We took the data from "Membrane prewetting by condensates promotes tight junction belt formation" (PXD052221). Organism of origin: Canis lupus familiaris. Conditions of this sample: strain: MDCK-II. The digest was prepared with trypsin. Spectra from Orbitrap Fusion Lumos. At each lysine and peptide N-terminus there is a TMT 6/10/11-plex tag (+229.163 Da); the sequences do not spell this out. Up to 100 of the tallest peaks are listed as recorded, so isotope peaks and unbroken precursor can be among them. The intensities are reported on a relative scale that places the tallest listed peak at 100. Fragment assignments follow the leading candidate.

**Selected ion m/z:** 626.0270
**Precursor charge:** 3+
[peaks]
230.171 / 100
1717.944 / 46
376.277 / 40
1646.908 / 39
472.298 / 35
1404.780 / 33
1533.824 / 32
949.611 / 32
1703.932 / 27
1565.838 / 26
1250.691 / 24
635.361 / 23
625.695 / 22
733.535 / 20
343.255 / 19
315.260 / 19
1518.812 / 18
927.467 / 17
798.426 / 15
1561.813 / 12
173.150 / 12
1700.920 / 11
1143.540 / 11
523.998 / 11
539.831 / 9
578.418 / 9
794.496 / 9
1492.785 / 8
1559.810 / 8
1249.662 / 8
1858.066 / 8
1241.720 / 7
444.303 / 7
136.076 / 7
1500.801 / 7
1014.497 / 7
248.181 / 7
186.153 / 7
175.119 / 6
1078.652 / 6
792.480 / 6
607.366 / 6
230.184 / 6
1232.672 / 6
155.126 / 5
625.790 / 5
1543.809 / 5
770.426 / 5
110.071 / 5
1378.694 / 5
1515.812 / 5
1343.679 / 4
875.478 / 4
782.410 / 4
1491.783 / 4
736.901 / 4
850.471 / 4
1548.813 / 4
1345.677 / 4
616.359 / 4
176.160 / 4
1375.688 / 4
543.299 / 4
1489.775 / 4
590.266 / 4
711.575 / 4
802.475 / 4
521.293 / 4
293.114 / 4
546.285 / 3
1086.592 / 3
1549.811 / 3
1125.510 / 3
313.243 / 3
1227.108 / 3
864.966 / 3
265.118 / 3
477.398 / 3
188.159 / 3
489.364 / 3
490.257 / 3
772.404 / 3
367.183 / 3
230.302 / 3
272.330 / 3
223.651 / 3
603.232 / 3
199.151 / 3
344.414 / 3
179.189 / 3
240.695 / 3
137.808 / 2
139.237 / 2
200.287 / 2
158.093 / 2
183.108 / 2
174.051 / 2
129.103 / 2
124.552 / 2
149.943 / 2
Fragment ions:
  376.28 y1 +K
  733.54 y2 +K
  949.61 y4 +SE
  1078.65 y5 +E
  539.83 y5^2
  1241.72 y6 +Y
  1404.78 y7 +Y
  1533.82 y8 +E
  343.26 b1 +L
  472.30 b2 +E
  635.36 b3 +Y
  798.43 b4 +Y
  927.47 b5 +E
  1014.50 b6 +S
  1143.54 b7 +E
  1500.80 b8 +K
  1515.81 y8-H2O
  315.26 a1
  444.30 a2
  607.37 a3
  770.43 a4
  136.08 imm Y
  230.17 tag ion
Peptide candidates:
1. LEYYESEKK, 99%
PTMs: only the fixed ones
Elemental formula: C78[13C]12H141N14[15N]3O25
Matched intensity: 47%
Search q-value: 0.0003
Precursor neutral mass: 1875.059 Da
Residues the ladder does not order: none